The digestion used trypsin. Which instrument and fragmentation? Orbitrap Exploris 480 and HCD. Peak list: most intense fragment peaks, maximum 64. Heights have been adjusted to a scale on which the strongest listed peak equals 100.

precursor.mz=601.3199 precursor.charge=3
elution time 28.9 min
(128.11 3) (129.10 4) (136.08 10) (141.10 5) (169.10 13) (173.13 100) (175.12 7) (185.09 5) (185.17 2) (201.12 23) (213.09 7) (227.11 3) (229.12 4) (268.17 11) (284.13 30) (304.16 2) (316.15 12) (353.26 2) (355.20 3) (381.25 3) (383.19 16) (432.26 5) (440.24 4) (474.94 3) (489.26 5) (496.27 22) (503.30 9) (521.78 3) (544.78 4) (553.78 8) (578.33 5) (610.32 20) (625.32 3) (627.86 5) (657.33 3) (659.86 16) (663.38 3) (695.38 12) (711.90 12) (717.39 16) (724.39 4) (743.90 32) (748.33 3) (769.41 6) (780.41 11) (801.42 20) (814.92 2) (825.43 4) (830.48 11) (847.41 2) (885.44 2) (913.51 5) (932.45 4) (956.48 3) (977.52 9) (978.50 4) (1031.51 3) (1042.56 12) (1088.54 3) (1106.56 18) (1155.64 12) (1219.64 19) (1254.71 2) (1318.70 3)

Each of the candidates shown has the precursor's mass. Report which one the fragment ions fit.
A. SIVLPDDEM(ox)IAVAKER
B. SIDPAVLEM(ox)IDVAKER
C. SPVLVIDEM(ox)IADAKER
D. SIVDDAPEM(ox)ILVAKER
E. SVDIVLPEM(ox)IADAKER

B, peptide SIDPAVLEM(ox)IDVAKER.

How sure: 99%
Peak assignments:
a2 173.13
y13(2+) 743.90
int(DPA) 284.13
b2 201.12
y13(3+) 496.27
y10(2+) 610.32
y14(2+) 801.42
y10 1219.64
y9 1106.56
y11(2+) 659.86
y6 717.39
int(DPAV) 383.19
int(PA) 169.10
y12(2+) 695.38
b3 316.15
y13-CH4SO(2+) 711.90
y9-CH4SO 1042.56
y10-CH4SO 1155.64
int(PAV) 268.17
y7 830.48
y8 977.52
y4 503.30
y9(2+) 553.78
y1 175.12
int(DP) 213.09
y14-CH4SO(2+) 769.41
y10-CH4SO(2+) 578.33
y11-CH4SO(2+) 627.86
y8-CH4SO 913.51
int(DP-CO) 185.09
int(PA-CO) 141.10
y8(2+) 489.26
y3 432.26
y9-H2O(2+) 544.78
int(ID) 229.12
b8 825.43
y11 1318.70
int(PAVL) 381.25
int(PAVLEM(ox)) 657.33
y12-CH4SO(2+) 663.38
y9-CH4SO(2+) 521.78
y9-H2O 1088.54
y2 304.16
y11-CH4SO 1254.71